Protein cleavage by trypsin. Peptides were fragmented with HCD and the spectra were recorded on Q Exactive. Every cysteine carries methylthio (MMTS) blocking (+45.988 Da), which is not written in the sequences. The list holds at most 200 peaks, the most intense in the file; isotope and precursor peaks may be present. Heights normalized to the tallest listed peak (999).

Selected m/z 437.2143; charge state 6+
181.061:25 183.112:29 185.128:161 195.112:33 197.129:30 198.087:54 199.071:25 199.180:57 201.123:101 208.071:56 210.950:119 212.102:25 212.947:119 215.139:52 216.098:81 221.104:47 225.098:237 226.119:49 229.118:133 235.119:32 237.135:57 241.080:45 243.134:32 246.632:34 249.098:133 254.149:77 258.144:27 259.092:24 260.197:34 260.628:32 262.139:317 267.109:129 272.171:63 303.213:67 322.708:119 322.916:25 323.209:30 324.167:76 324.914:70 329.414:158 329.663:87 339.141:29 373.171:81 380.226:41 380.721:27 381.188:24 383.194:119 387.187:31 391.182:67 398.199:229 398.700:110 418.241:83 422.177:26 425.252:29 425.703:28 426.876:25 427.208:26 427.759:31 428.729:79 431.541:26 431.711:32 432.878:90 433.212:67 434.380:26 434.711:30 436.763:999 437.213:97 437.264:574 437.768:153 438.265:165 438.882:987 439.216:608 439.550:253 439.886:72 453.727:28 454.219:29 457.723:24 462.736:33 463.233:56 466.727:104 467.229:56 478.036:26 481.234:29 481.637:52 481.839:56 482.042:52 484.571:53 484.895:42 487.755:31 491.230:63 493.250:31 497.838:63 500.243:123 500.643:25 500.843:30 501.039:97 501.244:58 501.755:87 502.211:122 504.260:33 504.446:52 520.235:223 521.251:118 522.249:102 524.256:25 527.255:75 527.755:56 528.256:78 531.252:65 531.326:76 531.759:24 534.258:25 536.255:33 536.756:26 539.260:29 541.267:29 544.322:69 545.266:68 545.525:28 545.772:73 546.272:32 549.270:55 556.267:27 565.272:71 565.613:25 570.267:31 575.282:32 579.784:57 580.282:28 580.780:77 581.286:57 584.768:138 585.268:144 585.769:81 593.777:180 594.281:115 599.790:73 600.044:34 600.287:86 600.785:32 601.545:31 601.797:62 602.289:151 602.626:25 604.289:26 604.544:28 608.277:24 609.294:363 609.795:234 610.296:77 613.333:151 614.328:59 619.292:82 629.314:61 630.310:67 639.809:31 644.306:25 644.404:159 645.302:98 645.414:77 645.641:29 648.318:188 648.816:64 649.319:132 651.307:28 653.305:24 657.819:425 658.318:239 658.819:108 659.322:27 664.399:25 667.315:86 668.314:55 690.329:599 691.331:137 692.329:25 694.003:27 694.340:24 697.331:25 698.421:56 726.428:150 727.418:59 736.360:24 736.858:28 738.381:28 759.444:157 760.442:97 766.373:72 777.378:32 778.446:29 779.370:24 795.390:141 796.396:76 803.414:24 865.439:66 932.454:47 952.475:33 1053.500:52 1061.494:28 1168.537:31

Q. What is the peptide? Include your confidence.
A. TNSHVKEELEHPGVEHFKEEDK
Probability correct: 0.99

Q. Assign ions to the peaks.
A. 262.139 (y(2)) | 391.182 (y(3)) | 648.318 (y(5)) | 795.390 (y(6)) | 398.199 (y(6) 2+) | 932.454 (y(7)) | 466.727 (y(7) 2+) | 1061.494 (y(8)) | 531.252 (y(8) 2+) | 580.780 (y(9) 2+) | 609.294 (y(10) 2+) | 657.819 (y(11) 2+) | 438.882 (y(11) 3+) | 484.571 (y(12) 3+) | 565.272 (y(14) 3+) | 651.307 (y(16) 3+) | 694.003 (y(17) 3+) | 216.098 (b(2)) | 539.260 (b(5)) | 373.171 (y(3)-H2O) | 502.211 (y(4)-H2O) | 630.310 (y(5)-H2O) | 777.378 (y(6)-H2O) | 457.723 (y(7)-H2O 2+) | 600.287 (y(10)-H2O 2+) | 198.087 (b(2)-H2O) | 199.071 (b(2)-NH3) | 422.177 (b(4)-H2O) | 521.251 (b(5)-H2O) | 779.370 (b(7)-NH3) | 454.219 (b(8)-H2O 2+) | 575.282 (b(10)-H2O 2+) | 644.306 (b(11)-NH3 2+) | 434.380 (prec-NH3 6+) | 437.213 (prec 6+) | 254.149 (internal PGV) | 324.167 (internal SHV) | 339.141 (internal NSH) | 383.194 (internal PGVE) | 387.187 (internal KEE) | 534.258 (internal FKEE) | 667.315 (internal PGVEHF) | 398.700 (y(6) 2+ iso1) | 439.216 (y(11) 3+ iso1) | 439.550 (y(11) 3+ iso2) | 439.886 (y(11) 3+ iso3) | 467.229 (y(7) 2+ iso1) | 531.759 (y(8) 2+ iso1) | 581.286 (y(9) 2+ iso1) | 600.785 (y(10)-H2O 2+ iso1) | 609.795 (y(10) 2+ iso1) | 610.296 (y(10) 2+ iso2) | 649.319 (y(5) iso1) | 658.318 (y(11) 2+ iso1) | 658.819 (y(11) 2+ iso2) | 659.322 (y(11) 2+ iso3) | 668.314 (internal PGVEHF iso1) | 694.340 (y(17) 3+ iso1) | 796.396 (y(6) iso1)

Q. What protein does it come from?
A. PHD finger protein 3 (PHF3, Q92576), residues 639 to 660.

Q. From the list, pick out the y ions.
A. y2, y3, y5, y6, y7, y8, y9, y10, y11, y12, y14, y16 and y17.

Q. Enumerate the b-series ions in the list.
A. b2 and b5.